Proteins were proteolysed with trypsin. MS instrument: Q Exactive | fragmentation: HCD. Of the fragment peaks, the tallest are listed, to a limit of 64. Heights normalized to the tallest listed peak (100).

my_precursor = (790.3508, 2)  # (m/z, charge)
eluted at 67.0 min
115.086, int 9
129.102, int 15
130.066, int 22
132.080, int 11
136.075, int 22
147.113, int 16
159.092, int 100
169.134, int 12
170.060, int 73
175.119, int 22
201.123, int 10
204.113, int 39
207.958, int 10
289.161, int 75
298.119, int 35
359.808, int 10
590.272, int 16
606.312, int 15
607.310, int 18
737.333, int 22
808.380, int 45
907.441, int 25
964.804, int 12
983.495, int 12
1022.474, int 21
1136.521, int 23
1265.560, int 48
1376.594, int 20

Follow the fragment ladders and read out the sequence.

A precursor at m/z 790.3508 with charge 2+ means a neutral mass of 1578.687 Da.

y ladder as read from the C-terminus, with water plus a proton (19.018) as the base:
y1 175.119: +156.101 = R
y2 289.161: +114.042 = N
y4 590.272: +301.111 = tentatively D + W, order unknown
y5 737.333: +147.061 = F
y6 808.380: +71.047 = A
y7 907.441: +99.061 = V
y8 1022.474: +115.033 = D
y9 1136.521: +114.047 = N
y10 1265.560: +129.039 = E
Between the last y ion and the whole peptide (MH+): 314.13 = tentatively Q + W, order unknown

These steps get as far as [314.13 Da]ENDVAF[301.111 Da]NR, leaving the gaps open.

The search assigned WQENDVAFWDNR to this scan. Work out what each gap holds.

- WQ: calculated 314.138, observed 314.13
- WD: calculated 301.106, observed 301.111
Peptide mass: 1578.685 Da (calculated).

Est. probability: 0.99
Explained peaks:
* 159.092 = imm. W
* 175.119 = y1
* 289.161 = y2
* 298.119 = b2-NH3
* 590.272 = y4
* 737.333 = y5
* 808.380 = y6
* 907.441 = y7
* 1022.474 = y8
* 1136.521 = y9
* 1265.560 = y10
* 1376.594 = y11-NH3